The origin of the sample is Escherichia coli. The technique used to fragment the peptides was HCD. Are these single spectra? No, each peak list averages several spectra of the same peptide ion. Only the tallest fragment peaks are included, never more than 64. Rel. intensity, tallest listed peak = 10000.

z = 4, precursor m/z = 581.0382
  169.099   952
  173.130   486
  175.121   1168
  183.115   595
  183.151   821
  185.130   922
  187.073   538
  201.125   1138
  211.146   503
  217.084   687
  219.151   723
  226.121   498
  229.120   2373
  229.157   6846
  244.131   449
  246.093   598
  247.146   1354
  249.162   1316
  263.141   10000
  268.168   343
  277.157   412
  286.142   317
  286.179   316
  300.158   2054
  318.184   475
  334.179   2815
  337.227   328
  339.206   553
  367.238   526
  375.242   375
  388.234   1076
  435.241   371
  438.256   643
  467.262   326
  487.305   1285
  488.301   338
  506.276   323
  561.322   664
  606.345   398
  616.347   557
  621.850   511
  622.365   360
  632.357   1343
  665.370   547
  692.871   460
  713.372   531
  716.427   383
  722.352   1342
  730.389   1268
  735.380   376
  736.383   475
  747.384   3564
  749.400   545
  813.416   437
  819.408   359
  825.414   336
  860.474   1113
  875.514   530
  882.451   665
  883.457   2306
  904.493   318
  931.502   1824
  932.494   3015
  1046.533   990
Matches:
  LATAWEGFTKGDWQNEVNVR - 0.90
Modified residues: none
Molecular formula: C104H153N29O32
Explained intensity: 12%
Bonds covered: 8 of 19
Protein: Formate acetyltransferase 1 (pflB, P09373)
Protein positions: 8-27
Order not fixed by the main ion series: L1-A2, A4-E6, G7-Q14, N18-V19
Peak identities:
175.121,y1
185.130,b2
268.168,b3-H2O
286.179,b3
339.206,b4-H2O
388.234,y3
487.305,y4
488.301,y4 isotope
616.347,y5
730.389,y6
825.414,y14^2